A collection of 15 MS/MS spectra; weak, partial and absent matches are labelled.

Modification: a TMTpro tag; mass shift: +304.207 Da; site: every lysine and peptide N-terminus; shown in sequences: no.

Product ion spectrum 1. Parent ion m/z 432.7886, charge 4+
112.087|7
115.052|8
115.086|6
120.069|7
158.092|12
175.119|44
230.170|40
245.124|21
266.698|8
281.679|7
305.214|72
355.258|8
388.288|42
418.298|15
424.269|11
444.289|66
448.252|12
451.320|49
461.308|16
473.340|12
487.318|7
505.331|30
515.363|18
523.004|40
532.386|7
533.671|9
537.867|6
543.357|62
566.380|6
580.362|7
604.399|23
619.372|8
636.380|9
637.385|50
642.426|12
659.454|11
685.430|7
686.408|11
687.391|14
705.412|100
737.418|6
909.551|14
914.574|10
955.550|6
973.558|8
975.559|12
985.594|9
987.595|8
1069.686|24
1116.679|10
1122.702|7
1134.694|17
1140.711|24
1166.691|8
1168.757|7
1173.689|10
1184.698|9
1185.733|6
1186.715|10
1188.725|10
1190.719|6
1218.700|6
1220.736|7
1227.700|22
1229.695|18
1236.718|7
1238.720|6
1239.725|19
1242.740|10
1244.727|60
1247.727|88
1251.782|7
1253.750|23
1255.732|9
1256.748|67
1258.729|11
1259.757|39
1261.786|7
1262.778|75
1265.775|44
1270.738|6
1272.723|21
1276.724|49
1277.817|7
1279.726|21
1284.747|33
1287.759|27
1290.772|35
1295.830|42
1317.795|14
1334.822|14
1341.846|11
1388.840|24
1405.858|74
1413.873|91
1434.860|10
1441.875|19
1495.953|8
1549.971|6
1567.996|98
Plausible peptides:
1. RVVKGEK | 90%
Molecular formula: C59[13C]21H141N15[15N]6O19 | Intensity explained: 15% | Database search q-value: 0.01 | Species: Mus musculus | Precursor neutral mass: 1727.125 Da
Peak assignments: 112.087 is immonium R-NH3, 281.679 is y2-H2O^2, 305.214 is cleaved tag, 451.320 is y1, 532.386 is a2, 537.867 is b4-NH3^2, 543.357 is b2-NH3, 566.380 is b5-NH3^2, 580.362 is y2, 619.372 is y3-H2O, 637.385 is y3, 642.426 is b3-NH3, 659.454 is b3, 1069.686 is y4, 1168.757 is y5, 1277.817 is b6

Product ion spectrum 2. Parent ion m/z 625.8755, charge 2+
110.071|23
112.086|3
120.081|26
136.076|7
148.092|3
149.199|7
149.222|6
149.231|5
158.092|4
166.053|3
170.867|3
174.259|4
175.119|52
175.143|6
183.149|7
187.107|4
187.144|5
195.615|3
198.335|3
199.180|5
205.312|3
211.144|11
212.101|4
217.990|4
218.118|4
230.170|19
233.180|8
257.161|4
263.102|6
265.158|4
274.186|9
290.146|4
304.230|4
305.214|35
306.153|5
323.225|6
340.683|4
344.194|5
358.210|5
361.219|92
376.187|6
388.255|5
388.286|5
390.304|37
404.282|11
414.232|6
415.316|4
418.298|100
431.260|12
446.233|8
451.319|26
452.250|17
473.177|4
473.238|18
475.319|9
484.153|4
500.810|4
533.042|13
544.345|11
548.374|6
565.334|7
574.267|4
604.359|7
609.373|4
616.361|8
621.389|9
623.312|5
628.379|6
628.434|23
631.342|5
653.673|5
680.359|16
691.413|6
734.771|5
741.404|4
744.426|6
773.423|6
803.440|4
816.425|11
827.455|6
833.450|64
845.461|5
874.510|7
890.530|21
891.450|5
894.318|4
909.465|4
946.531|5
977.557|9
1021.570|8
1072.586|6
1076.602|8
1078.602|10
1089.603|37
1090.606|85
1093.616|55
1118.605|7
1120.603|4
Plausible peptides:
1. LPLFDSVR | 50%
2. something else | 50%
Precursor neutral mass: 1249.736 Da
Peak assignments: 112.086 is immonium R-NH3, 120.081 is immonium F, 158.092 is y1-NH3, 175.119 is y1, 257.161 is y2-NH3, 274.186 is y2, 305.214 is cleaved tag, 344.194 is y3-NH3, 358.210 is int(PLF), 361.219 is y3, 376.187 is int(LFD), 390.304 is a1, 418.298 is b1, 473.238 is int(PLFD), 623.312 is y5, 628.434 is b3, 816.425 is y7-NH3, 833.450 is y7, 890.530 is b5, 977.557 is b6

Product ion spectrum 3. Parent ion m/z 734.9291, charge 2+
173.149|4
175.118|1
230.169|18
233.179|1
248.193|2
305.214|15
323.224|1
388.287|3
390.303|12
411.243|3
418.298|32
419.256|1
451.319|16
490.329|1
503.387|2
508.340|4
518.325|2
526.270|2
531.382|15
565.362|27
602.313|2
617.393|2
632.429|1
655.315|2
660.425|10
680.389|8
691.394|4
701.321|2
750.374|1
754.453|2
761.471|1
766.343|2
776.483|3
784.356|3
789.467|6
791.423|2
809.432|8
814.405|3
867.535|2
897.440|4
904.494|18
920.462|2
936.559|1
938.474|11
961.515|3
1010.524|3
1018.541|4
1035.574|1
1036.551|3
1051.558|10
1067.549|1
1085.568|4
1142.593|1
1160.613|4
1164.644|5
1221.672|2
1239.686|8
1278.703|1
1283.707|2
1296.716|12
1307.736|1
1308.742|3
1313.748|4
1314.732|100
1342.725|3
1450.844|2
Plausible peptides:
1. LIEENDK | 40%
2. LIEEDNK | 30%
3. something else | 30%
These differ by one swap of neighbours.
Precursor neutral mass: 1467.844 Da
Peak assignments for the first candidate: 305.214 is cleaved tag, 390.303 is a1, 418.298 is b1, 451.319 is y1, 503.387 is a2, 531.382 is b2, 632.429 is a3, 660.425 is b3, 680.389 is y3, 761.471 is a4, 789.467 is b4, 791.423 is y4-H2O, 809.432 is y4, 920.462 is y5-H2O, 938.474 is y5, 1018.541 is b6, 1051.558 is y6

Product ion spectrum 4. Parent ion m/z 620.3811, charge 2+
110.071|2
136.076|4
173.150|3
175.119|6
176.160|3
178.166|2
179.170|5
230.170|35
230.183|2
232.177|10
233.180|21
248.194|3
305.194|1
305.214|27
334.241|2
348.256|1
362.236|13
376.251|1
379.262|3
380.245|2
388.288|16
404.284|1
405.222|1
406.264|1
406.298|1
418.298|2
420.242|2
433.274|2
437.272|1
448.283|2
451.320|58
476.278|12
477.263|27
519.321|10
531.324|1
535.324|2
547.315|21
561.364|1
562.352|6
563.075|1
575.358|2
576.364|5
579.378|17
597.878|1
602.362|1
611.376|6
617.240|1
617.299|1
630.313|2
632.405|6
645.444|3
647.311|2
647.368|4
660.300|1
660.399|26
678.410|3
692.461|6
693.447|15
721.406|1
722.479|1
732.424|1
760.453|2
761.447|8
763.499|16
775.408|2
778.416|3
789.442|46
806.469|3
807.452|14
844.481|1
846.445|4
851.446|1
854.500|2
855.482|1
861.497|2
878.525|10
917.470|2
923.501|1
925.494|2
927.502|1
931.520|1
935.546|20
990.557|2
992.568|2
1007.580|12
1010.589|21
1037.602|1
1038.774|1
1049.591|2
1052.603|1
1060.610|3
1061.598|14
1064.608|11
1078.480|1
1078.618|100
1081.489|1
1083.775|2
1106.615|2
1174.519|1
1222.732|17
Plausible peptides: no reliable match
Precursor neutral mass: 1238.748 Da

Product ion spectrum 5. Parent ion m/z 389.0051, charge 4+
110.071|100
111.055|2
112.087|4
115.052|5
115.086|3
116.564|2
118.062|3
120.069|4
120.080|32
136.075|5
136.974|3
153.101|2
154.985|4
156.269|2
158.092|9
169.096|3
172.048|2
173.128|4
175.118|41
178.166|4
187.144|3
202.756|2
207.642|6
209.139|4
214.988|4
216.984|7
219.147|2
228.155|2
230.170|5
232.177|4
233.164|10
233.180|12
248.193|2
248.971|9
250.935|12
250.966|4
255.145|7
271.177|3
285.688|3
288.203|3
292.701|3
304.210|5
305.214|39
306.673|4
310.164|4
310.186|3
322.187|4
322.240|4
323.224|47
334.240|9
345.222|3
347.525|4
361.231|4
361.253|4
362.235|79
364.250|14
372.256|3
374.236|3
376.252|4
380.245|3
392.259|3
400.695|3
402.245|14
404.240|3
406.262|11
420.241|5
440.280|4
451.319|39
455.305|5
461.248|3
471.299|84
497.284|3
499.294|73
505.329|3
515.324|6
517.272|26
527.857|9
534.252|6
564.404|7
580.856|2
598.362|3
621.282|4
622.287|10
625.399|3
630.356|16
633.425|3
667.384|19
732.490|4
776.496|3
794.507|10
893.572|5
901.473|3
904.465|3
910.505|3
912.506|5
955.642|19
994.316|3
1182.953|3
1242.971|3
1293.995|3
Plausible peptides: unassigned
Precursor neutral mass: 1551.991 Da

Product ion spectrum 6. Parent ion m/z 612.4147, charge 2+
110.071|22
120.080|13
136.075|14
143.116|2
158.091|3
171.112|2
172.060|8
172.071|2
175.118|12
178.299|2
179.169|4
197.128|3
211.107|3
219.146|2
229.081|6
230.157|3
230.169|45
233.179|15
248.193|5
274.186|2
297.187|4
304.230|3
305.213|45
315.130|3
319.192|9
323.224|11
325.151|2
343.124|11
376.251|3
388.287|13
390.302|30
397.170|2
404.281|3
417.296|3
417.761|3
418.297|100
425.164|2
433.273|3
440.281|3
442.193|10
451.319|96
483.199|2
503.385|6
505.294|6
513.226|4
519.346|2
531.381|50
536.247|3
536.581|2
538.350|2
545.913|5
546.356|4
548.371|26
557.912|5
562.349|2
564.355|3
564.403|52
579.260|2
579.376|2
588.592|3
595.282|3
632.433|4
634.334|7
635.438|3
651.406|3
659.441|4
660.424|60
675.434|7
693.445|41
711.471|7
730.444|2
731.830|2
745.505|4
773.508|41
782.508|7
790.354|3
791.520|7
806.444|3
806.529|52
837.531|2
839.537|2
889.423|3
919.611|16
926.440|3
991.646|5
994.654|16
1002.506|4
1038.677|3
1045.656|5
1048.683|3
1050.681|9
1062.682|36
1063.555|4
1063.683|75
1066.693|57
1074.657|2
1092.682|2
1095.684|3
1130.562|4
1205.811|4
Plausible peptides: no peptide assigned
Precursor neutral mass: 1222.815 Da

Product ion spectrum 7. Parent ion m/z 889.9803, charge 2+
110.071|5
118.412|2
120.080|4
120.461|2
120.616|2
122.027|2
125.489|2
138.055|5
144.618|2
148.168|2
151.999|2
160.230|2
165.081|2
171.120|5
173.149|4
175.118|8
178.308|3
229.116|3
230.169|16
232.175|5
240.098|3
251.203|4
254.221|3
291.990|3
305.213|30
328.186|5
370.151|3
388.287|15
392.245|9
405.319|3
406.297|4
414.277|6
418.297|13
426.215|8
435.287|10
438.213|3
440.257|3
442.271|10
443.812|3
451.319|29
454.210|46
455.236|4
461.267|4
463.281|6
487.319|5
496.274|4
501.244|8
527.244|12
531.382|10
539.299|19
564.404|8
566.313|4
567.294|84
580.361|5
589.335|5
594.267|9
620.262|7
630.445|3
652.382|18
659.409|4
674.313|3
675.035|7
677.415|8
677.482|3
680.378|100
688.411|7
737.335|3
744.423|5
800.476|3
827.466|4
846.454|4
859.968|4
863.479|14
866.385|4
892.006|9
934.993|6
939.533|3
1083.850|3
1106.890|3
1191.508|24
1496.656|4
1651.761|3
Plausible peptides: unassigned
Precursor neutral mass: 1777.946 Da

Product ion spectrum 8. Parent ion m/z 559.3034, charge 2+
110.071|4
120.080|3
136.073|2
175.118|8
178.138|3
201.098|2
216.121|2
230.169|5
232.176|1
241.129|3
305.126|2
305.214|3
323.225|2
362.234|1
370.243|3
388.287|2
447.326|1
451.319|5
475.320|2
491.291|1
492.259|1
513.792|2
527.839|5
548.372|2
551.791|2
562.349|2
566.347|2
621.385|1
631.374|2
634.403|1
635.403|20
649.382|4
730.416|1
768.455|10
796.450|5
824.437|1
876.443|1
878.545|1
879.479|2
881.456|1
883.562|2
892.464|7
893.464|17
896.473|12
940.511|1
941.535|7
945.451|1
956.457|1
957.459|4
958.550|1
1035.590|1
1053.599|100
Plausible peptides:
1. GLSSFM[+15.9949]R | 80%
2. something else | 20%
Precursor neutral mass: 1116.592 Da
Peak assignments: 120.080 is immonium F, 175.118 is y1, 305.126 is y2-NH3, 305.214 is cleaved tag, 362.234 is b1, 447.326 is a2, 475.320 is b2, 492.259 is y4-CH4SO, 562.349 is b3, 621.385 is a4, 631.374 is b4-H2O, 649.382 is b4, 768.455 is a5, 796.450 is b5

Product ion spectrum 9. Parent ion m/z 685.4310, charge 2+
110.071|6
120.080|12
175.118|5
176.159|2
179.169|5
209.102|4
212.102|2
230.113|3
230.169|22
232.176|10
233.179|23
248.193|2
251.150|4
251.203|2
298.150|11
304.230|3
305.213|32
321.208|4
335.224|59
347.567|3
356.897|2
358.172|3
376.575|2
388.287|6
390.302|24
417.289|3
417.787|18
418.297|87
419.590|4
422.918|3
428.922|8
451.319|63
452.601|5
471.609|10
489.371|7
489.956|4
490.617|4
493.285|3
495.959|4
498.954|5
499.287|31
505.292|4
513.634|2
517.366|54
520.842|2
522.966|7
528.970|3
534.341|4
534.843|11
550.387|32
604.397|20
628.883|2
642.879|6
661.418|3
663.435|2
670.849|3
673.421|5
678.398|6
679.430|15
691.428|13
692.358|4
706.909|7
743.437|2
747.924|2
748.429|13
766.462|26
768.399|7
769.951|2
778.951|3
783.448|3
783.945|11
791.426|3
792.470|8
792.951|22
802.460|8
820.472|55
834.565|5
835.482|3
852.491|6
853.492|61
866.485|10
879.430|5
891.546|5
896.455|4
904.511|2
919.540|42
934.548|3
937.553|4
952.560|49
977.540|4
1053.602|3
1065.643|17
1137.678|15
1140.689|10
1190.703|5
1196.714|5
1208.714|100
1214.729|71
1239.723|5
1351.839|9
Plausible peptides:
1. LVSSEVK | 60%
2. something else | 40%
Precursor neutral mass: 1368.847 Da
Peak assignments: 305.213 is cleaved tag, 390.302 is a1, 418.297 is b1, 451.319 is y1, 489.371 is a2, 517.366 is b2, 550.387 is y2, 604.397 is b3, 661.418 is y3-H2O, 663.435 is a4, 673.421 is b4-H2O, 679.430 is y3, 691.428 is b4, 766.462 is y4, 802.460 is b5-H2O, 820.472 is b5, 835.482 is y5-H2O, 853.492 is y5, 891.546 is a6, 919.540 is b6, 934.548 is y6-H2O, 952.560 is y6

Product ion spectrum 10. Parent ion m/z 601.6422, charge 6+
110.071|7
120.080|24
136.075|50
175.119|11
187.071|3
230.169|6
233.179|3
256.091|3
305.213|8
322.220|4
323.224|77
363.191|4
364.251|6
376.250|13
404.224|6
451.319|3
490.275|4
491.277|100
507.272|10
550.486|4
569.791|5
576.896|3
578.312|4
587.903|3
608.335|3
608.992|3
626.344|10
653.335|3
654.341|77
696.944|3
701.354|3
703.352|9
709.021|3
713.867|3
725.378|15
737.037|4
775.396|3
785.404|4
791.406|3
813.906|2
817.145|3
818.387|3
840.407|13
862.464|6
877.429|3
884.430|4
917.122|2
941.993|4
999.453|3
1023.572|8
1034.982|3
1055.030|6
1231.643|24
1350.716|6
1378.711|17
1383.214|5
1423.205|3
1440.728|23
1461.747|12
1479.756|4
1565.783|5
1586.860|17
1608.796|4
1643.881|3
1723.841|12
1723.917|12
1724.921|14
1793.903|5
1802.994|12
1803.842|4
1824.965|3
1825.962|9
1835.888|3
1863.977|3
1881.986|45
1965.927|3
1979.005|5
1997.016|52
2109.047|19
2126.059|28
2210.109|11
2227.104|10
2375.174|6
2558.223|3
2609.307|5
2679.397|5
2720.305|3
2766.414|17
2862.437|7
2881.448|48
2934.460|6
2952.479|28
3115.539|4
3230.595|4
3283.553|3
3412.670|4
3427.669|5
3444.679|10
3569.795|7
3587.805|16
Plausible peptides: unknown
Precursor neutral mass: 3603.810 Da

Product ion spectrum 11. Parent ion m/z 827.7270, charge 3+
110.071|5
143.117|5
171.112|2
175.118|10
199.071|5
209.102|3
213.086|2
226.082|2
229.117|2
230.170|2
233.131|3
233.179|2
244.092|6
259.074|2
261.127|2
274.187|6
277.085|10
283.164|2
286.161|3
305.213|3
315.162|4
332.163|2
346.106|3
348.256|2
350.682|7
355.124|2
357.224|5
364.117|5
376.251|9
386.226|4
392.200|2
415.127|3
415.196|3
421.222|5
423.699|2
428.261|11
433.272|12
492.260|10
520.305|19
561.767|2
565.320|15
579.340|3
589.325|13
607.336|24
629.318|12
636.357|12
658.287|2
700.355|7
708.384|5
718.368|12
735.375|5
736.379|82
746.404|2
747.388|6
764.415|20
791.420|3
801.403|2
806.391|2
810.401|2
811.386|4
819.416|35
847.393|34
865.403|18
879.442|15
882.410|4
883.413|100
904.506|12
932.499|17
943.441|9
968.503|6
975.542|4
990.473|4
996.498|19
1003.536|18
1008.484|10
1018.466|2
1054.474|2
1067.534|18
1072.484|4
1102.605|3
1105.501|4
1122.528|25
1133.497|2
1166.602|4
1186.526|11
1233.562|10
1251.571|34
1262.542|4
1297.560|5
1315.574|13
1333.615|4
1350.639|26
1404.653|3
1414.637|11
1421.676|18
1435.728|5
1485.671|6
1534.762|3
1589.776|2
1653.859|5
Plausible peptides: none found
Precursor neutral mass: 2480.159 Da

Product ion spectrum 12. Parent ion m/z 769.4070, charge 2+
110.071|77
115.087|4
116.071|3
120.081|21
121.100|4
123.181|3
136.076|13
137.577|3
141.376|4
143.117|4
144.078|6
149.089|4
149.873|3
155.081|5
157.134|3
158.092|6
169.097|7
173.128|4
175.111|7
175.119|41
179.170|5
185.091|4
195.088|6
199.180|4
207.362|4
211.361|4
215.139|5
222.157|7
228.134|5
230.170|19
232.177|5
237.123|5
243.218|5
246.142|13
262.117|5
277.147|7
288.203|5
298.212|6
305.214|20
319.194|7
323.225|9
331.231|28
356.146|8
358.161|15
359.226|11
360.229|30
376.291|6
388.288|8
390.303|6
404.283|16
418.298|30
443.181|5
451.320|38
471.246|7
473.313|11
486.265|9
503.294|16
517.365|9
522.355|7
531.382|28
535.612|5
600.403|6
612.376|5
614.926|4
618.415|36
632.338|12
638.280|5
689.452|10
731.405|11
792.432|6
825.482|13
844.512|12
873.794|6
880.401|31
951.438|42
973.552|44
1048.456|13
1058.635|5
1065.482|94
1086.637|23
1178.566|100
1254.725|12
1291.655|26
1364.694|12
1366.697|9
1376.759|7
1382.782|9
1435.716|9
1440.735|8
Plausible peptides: none found
Precursor neutral mass: 1536.799 Da

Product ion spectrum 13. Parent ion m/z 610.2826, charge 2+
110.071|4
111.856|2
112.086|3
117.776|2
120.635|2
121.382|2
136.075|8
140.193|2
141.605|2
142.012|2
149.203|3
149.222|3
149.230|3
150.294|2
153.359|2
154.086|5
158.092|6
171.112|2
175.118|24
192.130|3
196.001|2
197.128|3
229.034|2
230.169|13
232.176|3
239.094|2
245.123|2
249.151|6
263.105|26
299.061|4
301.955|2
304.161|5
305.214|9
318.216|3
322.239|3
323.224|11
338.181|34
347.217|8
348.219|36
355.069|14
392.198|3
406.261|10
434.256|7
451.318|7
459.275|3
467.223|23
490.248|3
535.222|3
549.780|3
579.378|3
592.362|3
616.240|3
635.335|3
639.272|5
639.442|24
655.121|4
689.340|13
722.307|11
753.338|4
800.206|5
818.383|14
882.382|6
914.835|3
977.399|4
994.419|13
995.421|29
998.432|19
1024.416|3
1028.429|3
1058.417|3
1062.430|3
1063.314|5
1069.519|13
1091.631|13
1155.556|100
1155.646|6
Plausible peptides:
1. EM[+15.9949]GDEYR | 70%
2. something else | 30%
Precursor neutral mass: 1218.551 Da
Peak assignments: 112.086 is immonium R-NH3, 136.075 is immonium Y, 158.092 is y1-NH3, 175.118 is y1, 305.214 is cleaved tag, 338.181 is y2, 406.261 is a1, 434.256 is b1, 467.223 is y3, 639.272 is y5, 689.340 is b4-CH4SO, 722.307 is y6-CH4SO, 753.338 is b4, 818.383 is b5-CH4SO, 882.382 is b5

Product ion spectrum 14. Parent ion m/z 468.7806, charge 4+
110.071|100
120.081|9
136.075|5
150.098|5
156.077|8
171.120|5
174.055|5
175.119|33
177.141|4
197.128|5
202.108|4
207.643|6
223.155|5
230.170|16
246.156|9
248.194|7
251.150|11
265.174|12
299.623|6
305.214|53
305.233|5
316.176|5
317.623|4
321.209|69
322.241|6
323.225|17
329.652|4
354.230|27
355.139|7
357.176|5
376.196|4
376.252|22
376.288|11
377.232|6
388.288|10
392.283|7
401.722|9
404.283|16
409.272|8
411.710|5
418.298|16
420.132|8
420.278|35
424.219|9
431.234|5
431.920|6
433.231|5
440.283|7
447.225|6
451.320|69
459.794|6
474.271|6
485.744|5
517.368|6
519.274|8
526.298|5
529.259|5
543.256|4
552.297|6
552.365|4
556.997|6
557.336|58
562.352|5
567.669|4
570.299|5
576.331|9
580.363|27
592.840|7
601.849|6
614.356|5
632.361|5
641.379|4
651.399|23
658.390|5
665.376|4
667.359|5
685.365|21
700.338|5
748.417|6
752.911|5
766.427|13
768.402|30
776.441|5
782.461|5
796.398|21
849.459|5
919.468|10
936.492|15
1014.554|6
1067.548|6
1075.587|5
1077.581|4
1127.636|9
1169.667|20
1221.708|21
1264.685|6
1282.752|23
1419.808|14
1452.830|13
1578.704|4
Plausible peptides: no reliable match
Precursor neutral mass: 1871.093 Da

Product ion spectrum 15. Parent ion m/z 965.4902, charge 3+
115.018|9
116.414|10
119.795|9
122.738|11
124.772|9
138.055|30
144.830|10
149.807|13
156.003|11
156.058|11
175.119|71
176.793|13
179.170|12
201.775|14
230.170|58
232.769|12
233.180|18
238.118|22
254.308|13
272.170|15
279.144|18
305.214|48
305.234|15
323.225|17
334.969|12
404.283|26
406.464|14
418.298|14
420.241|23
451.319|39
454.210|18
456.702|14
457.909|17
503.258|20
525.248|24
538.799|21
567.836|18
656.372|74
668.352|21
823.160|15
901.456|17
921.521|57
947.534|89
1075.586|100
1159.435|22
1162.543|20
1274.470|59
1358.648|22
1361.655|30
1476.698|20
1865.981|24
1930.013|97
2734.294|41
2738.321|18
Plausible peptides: unassigned
Precursor neutral mass: 2893.449 Da

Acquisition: The sample was sourced from Mus musculus. Protein digestion was performed with trypsin. The spectra were recorded on Orbitrap Fusion Lumos.